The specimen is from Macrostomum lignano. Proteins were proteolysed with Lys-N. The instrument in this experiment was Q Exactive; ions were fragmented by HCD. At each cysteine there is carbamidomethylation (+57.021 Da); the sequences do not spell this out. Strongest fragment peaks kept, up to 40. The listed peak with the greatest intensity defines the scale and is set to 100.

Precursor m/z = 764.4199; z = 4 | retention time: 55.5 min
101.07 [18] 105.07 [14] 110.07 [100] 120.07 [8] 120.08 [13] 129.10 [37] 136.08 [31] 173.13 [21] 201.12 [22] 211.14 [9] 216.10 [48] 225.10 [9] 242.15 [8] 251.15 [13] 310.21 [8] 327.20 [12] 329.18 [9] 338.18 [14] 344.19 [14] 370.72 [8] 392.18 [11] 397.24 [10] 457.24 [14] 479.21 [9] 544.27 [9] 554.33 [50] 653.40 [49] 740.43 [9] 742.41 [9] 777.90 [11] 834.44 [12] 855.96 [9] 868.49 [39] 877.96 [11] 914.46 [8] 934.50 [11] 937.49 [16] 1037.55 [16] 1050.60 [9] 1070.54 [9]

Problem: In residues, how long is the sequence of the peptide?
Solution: Its length is 29 residues.

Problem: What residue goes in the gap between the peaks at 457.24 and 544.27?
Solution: Peak-to-peak difference 87.03; matches serine (S), residue mass 87.03.

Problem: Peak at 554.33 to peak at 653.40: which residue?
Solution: The gap is 99.07, which matches valine (V), residue mass 99.07.

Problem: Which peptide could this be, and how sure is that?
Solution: KQSPLVSQLSLYDIQGVKGVAADLSHIST (firm)

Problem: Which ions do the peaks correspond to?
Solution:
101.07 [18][immonium Q] 105.07 [14][?] 110.07 [100][immonium H] 120.07 [8][y(1)] 120.08 [13][?] 129.10 [37][?] 136.08 [31][immonium Y] 173.13 [21][int LS-CO] 201.12 [22][int LS] 211.14 [9][int PL] 216.10 [48][int QS] 225.10 [9][int SH] 242.15 [8][int QL] 251.15 [13][int HI] 310.21 [8][int PLV] 327.20 [12][b(6) 2+] 329.18 [9][y(6) 2+] 338.18 [14][int LSH] 344.19 [14][b(3)] 370.72 [8][b(7) 2+] 392.18 [11][int LYD] 397.24 [10][int SPLV] 457.24 [14][y(4)] 479.21 [9][int SLYD] 544.27 [9][y(5)] 554.33 [50][b(5)] 653.40 [49][b(6)] 740.43 [9][b(7)] 742.41 [9][?] 777.90 [11][?] 834.44 [12][y(24) 3+] 855.96 [9][y(17) 2+] 868.49 [39][b(8)] 877.96 [11][?] 914.46 [8][y(9)] 934.50 [11][?] 937.49 [16][y(18) 2+] 1037.55 [16][y(20) 2+] 1050.60 [9][b(10)-H2O] 1070.54 [9][y(11)]

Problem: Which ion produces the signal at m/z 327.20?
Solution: Ion: b(6) 2+. m/z: 327.20. Corresponds to the first 6 residues (KQSPLV), charge 2+.

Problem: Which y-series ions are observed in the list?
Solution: y1, y4, y5, y6, y9, y11, y17, y18, y20 and y24.

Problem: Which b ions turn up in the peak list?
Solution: b3, b5, b6, b7 and b8.

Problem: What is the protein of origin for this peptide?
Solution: Malate dehydrogenase (A0A1I8HS03), residues 56 to 84; the same sequence is also encoded elsewhere (other genes: 2).